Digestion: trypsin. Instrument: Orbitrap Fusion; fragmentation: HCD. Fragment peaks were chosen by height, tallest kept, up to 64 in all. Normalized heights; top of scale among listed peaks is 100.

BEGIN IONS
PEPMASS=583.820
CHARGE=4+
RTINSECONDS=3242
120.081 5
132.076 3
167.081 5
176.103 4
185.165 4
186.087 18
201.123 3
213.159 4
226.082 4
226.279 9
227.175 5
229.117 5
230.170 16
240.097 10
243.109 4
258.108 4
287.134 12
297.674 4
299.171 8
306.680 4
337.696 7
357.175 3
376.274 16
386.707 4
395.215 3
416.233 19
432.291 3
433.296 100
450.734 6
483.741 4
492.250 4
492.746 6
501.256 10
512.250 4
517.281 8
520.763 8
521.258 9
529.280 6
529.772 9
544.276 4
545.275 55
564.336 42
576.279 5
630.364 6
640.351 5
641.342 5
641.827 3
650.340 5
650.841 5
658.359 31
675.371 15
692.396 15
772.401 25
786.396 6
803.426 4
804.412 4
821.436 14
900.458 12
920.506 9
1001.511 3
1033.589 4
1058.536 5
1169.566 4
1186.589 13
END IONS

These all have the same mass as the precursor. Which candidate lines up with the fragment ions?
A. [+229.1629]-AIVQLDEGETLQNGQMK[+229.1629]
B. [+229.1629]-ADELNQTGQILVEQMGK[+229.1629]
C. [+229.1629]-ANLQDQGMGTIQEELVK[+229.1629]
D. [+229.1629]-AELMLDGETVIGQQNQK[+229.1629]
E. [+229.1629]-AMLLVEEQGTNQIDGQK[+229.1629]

[+229.1629]-ADELNQTGQILVEQMGK[+229.1629], choice B. b and y ions with a match: 2 for A, 15 for B, 1 for C, 1 for D and 1 for E.

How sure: 0.99
Fragment ions:
* 376.274 = y1 +K[+229.1629]
* 433.296 = y2 +G
* 564.336 = y3 +M
* 692.396 = y4 +Q
* 821.436 = y5 +E
* 920.506 = y6 +V
* 1033.589 = y7 +L
* 416.233 = b2 +[+229.1629]-AD
* 545.275 = b3 +E
* 658.359 = b4 +L
* 772.401 = b5 +N
* 900.458 = b6 +Q
* 1001.511 = b7 +T
* 1058.536 = b8 +G
* 1186.589 = b9 +Q
* 675.371 = y4-NH3
* 803.426 = y5-H2O
* 804.412 = y5-NH3
* 640.351 = b4-H2O
* 1169.566 = b9-NH3
* 517.281 = a3
* 630.364 = a4
* 185.165 = int. LV-CO
* 186.087 = int. GQ
* 201.123 = int. VE-CO
* 213.159 = int. LV
* 227.175 = int. IL
* 229.117 = int. VE
* 240.097 = int. EQ-H2O
* 243.109 = int. NQ
* 258.108 = int. EQ
* 287.134 = int. QTG
* 299.171 = int. GQI
* 357.175 = int. ELN
* 230.170 = cleaved tag